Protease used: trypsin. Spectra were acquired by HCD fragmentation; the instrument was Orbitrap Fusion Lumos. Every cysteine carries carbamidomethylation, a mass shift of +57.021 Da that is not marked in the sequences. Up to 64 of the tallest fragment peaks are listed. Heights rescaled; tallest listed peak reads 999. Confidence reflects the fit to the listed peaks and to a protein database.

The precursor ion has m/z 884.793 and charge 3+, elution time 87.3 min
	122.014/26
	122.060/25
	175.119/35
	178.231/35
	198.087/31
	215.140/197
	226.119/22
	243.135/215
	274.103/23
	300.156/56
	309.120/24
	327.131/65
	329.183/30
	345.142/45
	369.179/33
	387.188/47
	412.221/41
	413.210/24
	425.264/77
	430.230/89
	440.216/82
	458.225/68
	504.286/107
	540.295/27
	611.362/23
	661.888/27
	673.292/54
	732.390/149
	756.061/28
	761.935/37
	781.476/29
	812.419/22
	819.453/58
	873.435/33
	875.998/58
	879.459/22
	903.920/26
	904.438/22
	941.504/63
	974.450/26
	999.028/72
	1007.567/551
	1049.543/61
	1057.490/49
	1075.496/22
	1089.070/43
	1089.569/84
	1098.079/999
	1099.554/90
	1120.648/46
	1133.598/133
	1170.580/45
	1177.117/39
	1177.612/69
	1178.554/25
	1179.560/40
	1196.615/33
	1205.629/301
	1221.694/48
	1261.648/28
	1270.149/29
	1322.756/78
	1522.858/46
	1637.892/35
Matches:
1. LEGSAPTDMLDSLTTIPELKDHLR, 99%
Chemical formula: C114H190N30O40S | Explained intensity: 82% | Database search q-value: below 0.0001 | Order not shown by the fragments: S12-L13, P17-E18, L19-K20, H22-L23
Peaks accounted for:
	122.014/26 [?]
	122.060/25 [?]
	175.119/35 [y1]
	178.231/35 [?]
	198.087/31 [?]
	215.140/197 [a2]
	226.119/22 [?]
	243.135/215 [b2]
	274.103/23 [int. EGS]
	300.156/56 [b3]
	309.120/24 [?]
	327.131/65 [?]
	329.183/30 [?]
	345.142/45 [int. EGSA]
	369.179/33 [b4-H2O]
	387.188/47 [b4]
	412.221/41 [?]
	413.210/24 [?]
	425.264/77 [y3]
	430.230/89 [a5]
	440.216/82 [b5-H2O]
	458.225/68 [b5]
	504.286/107 [y8 2+]
	540.295/27 [y4]
	611.362/23 [y10 2+]
	661.888/27 [y11 2+]
	673.292/54 [int. PTDMLD]
	732.390/149 [?]
	756.061/28 [?]
	761.935/37 [y13 2+]
	781.476/29 [y6]
	812.419/22 [?]
	819.453/58 [y14 2+]
	873.435/33 [?]
	875.998/58 [y15 2+]
	879.459/22 [?]
	903.920/26 [?]
	904.438/22 [?]
	941.504/63 [y16 2+]
	974.450/26 [?]
	999.028/72 [y17 2+]
	1007.567/551 [y8]
	1049.543/61 [y18 2+]
	1057.490/49 [?]
	1075.496/22 [?]
	1089.070/43 [y19-H2O 2+]
	1089.569/84 [y19-NH3 2+]
	1098.079/999 [y19 2+]
	1099.554/90 [?]
	1120.648/46 [y9]
	1133.598/133 [y20 2+]
	1170.580/45 [?]
	1177.117/39 [y21 2+]
	1177.612/69 [y21 2+ isotope]
	1178.554/25 [?]
	1179.560/40 [?]
	1196.615/33 [y22-H2O 2+]
	1205.629/301 [y22 2+]
	1221.694/48 [y10]
	1261.648/28 [y23-NH3 2+]
	1270.149/29 [y23 2+]
	1322.756/78 [y11]
	1522.858/46 [y13]
	1637.892/35 [y14]